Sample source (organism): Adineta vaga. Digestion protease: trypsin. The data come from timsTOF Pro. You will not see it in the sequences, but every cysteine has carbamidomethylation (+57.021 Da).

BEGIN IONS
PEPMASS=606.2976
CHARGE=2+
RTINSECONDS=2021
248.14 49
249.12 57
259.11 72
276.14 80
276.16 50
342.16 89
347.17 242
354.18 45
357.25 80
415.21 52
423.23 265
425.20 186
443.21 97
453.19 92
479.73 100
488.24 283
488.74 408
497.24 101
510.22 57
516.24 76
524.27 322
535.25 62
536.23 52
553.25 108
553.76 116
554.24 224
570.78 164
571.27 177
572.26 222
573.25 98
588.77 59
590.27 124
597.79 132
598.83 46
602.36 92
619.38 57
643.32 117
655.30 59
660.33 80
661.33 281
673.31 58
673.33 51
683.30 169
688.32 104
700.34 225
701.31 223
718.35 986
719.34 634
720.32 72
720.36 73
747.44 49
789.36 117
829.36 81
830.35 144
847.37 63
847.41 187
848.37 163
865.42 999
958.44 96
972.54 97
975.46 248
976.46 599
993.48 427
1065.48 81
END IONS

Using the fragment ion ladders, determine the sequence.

Precursor record: m/z 606.2976 | charge 2+ | neutral mass 1210.581 Da.

The y ions, taken from the C-terminus, build up from water plus a proton (19.018):
y2 276.16: +257.14 = possibly E + K, or R + T
y3 423.23: +147.07 = F
y4 524.27: +101.04 = T
y5 661.33: +137.06 = H
y6 718.35: +57.02 = G
y7 865.42: +147.07 = F
y8 993.48: +128.06 = Q
Last y -> MH+ (whole peptide): 218.11 = possibly A + F

The b series is read from the N-terminus and starts from a proton (1.007):
b? 347.17: +346.16 = unidentified residues
b? 688.32: +341.15 = unidentified residues
b? 789.36: +101.04 = T
b? 1065.48: +276.12 = possibly E + F
The gap from the last b ion to the whole peptide (MH+, less water) is 128.10, which corresponds to K

Between the cleavages of b 1065.48 and y 276.16, by the precursor mass: 129.04 = E

Reading, N- to C-terminus: [218.11]QFGHTFEK (unresolved stretches are given as masses).

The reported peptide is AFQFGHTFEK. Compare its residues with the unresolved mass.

218.11 Da is AF, whose residues add up to 218.106.
Whole peptide: calculated 1210.577 Da, measured 1210.581.

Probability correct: 99%
Peaks accounted for:
865.42	y7
718.35	y6
976.46	y8-NH3
993.48	y8
488.74	y8-NH3^2
524.27	y4
488.24	y8-H2O^2
661.33	y5
423.23	y3
975.46	y8-H2O
347.17	b3
700.34	y6-H2O
847.41	y7-H2O
570.78	y9^2
597.79	parent-NH3^2
643.32	y5-H2O
789.36	b7
688.32	b6
497.24	y8^2
443.21	internal FGHT
342.16	internal FGH
1065.48	b9
276.14	internal FQ
660.33	a6
249.12	internal TF
276.16	y2
248.14	internal FQ-CO